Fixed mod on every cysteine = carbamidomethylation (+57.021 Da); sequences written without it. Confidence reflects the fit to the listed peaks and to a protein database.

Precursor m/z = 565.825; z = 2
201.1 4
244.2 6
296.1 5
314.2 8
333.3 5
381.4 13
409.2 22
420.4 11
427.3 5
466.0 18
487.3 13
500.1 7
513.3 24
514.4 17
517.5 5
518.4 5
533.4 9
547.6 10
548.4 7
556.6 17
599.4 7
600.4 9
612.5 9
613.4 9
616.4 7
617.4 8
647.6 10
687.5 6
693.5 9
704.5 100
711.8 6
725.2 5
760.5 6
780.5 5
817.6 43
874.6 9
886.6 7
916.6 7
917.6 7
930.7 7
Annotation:
  201.1 b2
  296.1 b3-H2O
  314.2 b3
  333.3 y3
  409.2 b4-H2O or y8++
  420.4 y4
  427.3 b4
  466.0 y9++
  533.4 y5
  647.6 y6
  687.5 y7-NH3
  693.5 b7-H2O
  704.5 y7
  780.5 b8-H2O
  817.6 y8
  930.7 y9
What it could be:
1. EAIIGNLSSVK (secure)
Monoisotopic mass: 1129.6343 Da; Cleavages seen: 7 of 10; Protein's organism: Staphylococcus aureus; Observed mass: 1129.635 Da; Residues the ladder does not order: E1-A2, S9-K11

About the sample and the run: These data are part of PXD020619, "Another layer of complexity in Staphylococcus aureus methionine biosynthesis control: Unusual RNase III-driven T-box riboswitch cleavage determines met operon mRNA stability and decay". Organism of origin: Staphylococcus aureus subsp. aureus str. Newman. For digestion, trypsin was used. Fragmented by CID. Low-resolution MS/MS; allow 0.5 m/z on fragment masses.